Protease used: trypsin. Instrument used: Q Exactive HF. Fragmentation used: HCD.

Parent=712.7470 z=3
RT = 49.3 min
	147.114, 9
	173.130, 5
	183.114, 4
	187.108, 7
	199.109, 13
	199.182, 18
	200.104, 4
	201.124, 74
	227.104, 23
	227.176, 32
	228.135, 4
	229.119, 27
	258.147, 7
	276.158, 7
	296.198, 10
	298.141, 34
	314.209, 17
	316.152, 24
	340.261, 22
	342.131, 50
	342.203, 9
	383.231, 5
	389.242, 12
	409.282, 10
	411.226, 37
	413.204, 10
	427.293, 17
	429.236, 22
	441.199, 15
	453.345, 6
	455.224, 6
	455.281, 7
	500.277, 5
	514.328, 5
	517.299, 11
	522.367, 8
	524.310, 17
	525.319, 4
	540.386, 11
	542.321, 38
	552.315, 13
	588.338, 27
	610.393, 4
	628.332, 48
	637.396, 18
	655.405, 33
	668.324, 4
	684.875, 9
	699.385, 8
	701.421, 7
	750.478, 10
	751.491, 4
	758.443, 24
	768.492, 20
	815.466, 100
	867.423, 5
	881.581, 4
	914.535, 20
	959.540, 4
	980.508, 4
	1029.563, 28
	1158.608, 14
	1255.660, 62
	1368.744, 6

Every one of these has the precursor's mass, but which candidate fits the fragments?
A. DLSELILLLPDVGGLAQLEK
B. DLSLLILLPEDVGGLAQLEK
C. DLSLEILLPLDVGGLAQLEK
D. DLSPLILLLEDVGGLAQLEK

B, namely DLSLLILLPEDVGGLAQLEK.

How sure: very strong
Fragment matches: 147.114 (y1), 199.109 (internal PE-28), 199.182 (internal LL-28), 200.104 (internal AQ), 201.124 (a2), 227.104 (internal PE), 227.176 (internal LL), 228.135 (internal GGL), 229.119 (b2), 258.147 (y2-18), 276.158 (y2), 296.198 (internal LSL-18), 298.141 (b3-18), 314.209 (internal LSL), 316.152 (b3), 340.261 (internal LLI), 342.131 (internal PED), 389.242 (y3), 411.226 (b4-18), 427.293 (internal LSLL), 429.236 (b4), 441.199 (internal PEDV), 453.345 (internal LLIL), 500.277 (y4-17), 514.328 (a5), 517.299 (y4), 524.310 (b5-18), 542.321 (b5), 588.338 (y5), 628.332 (y12^2+), 637.396 (b6-18), 655.405 (b6), 684.875 (y13^2+), 701.421 (y6), 750.478 (b7-18), 758.443 (y7), 768.492 (b7), 815.466 (y8), 881.581 (b8), 914.535 (y9), 1029.563 (y10), 1158.608 (y11), 1255.660 (y12), 1368.744 (y13)